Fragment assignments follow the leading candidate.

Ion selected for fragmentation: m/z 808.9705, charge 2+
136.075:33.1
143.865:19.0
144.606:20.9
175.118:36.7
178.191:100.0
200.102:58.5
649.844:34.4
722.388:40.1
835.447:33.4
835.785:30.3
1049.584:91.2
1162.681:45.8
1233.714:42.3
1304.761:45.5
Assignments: 1049.584 y9; 200.102 b2; 1162.681 y10; 1304.761 y12; 1233.714 y11; 722.388 y6; 175.118 y1
Ranking:
- AQLAAITLIIGTFER (99%)
Modified residues: none
Formula: C74H125N19O21
Precursor error: -2.0 ppm
Cleavages seen: 7 of 14
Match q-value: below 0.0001
Protein: Vacuolar protein sorting-associated protein 35 (VPS35, Q96QK1)
Measured neutral mass: 1615.926 Da
Order not shown by the fragments: A1-Q2, T7-I9, I10-E14

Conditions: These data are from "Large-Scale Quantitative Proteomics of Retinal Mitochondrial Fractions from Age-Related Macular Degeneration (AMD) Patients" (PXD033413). Organism of origin: Homo sapiens. The sample: material: retinal pigment epithelium, organelle-enriched fraction; clinical group: no AMD (Minnesota Grading System stage 1). For digestion, trypsin was used. The instrument was Orbitrap Fusion Lumos.